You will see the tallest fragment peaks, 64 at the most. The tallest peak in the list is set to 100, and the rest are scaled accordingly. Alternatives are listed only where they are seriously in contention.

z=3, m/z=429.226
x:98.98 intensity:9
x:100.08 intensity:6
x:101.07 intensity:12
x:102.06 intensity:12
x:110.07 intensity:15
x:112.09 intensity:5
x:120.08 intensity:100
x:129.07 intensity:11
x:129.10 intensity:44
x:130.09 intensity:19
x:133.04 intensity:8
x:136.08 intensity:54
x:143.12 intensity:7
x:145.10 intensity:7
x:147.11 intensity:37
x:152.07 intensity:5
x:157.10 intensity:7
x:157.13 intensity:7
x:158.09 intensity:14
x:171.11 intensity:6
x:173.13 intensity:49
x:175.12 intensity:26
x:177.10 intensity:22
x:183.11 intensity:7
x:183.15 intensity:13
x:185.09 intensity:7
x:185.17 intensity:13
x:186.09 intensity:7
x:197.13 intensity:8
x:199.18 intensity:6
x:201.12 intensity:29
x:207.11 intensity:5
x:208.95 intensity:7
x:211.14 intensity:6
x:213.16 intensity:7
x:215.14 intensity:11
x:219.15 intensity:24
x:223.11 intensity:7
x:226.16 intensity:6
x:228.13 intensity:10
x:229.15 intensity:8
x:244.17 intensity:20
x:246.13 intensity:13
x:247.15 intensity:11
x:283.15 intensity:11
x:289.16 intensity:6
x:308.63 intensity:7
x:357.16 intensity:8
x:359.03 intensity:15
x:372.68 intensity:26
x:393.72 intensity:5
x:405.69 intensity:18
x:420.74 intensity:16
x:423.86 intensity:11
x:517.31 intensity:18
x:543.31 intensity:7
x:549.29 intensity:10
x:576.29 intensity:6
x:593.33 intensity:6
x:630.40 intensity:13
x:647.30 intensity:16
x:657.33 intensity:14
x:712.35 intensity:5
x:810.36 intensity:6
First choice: TTEPLSDQAAPR, 60% or DSIPSKEGDIPK, 5%
Fragment matches for the leading candidate:
x:98.98 intensity:9 assignment:unknown
x:100.08 intensity:6 assignment:unknown
x:101.07 intensity:12 assignment:immonium Q
x:102.06 intensity:12 assignment:immonium E
x:110.07 intensity:15 assignment:unknown
x:112.09 intensity:5 assignment:immonium R-NH3
x:120.08 intensity:100 assignment:unknown
x:129.07 intensity:11 assignment:unknown
x:129.10 intensity:44 assignment:unknown
x:130.09 intensity:19 assignment:unknown
x:133.04 intensity:8 assignment:unknown
x:136.08 intensity:54 assignment:unknown
x:143.12 intensity:7 assignment:unknown
x:145.10 intensity:7 assignment:unknown
x:147.11 intensity:37 assignment:unknown
x:152.07 intensity:5 assignment:unknown
x:157.10 intensity:7 assignment:unknown
x:157.13 intensity:7 assignment:unknown
x:158.09 intensity:14 assignment:y1-NH3
x:171.11 intensity:6 assignment:unknown
x:173.13 intensity:49 assignment:unknown
x:175.12 intensity:26 assignment:y1
x:177.10 intensity:22 assignment:unknown
x:183.11 intensity:7 assignment:unknown
x:183.15 intensity:13 assignment:unknown
x:185.09 intensity:7 assignment:b2-H2O
x:185.17 intensity:13 assignment:unknown
x:186.09 intensity:7 assignment:unknown
x:197.13 intensity:8 assignment:unknown
x:199.18 intensity:6 assignment:unknown
x:201.12 intensity:29 assignment:unknown
x:207.11 intensity:5 assignment:unknown
x:208.95 intensity:7 assignment:unknown
x:211.14 intensity:6 assignment:unknown
x:213.16 intensity:7 assignment:unknown
x:215.14 intensity:11 assignment:unknown
x:219.15 intensity:24 assignment:unknown
x:223.11 intensity:7 assignment:unknown
x:226.16 intensity:6 assignment:unknown
x:228.13 intensity:10 assignment:unknown
x:229.15 intensity:8 assignment:unknown
x:244.17 intensity:20 assignment:unknown
x:246.13 intensity:13 assignment:unknown
x:247.15 intensity:11 assignment:unknown
x:283.15 intensity:11 assignment:unknown
x:289.16 intensity:6 assignment:unknown
x:308.63 intensity:7 assignment:unknown
x:357.16 intensity:8 assignment:unknown
x:359.03 intensity:15 assignment:unknown
x:372.68 intensity:26 assignment:y7^2+
x:393.72 intensity:5 assignment:unknown
x:405.69 intensity:18 assignment:unknown
x:420.74 intensity:16 assignment:unknown
x:423.86 intensity:11 assignment:unknown
x:517.31 intensity:18 assignment:unknown
x:543.31 intensity:7 assignment:unknown
x:549.29 intensity:10 assignment:unknown
x:576.29 intensity:6 assignment:unknown
x:593.33 intensity:6 assignment:unknown
x:630.40 intensity:13 assignment:unknown
x:647.30 intensity:16 assignment:unknown
x:657.33 intensity:14 assignment:y6
x:712.35 intensity:5 assignment:unknown
x:810.36 intensity:6 assignment:unknown

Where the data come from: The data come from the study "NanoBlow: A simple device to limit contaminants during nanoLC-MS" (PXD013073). The sample was obtained from Mus musculus. Sample details: material: brain tryptic digest; dose: 100 ng peptide injected. The protease used was trypsin. MS/MS on Q Exactive, fragmentation by HCD.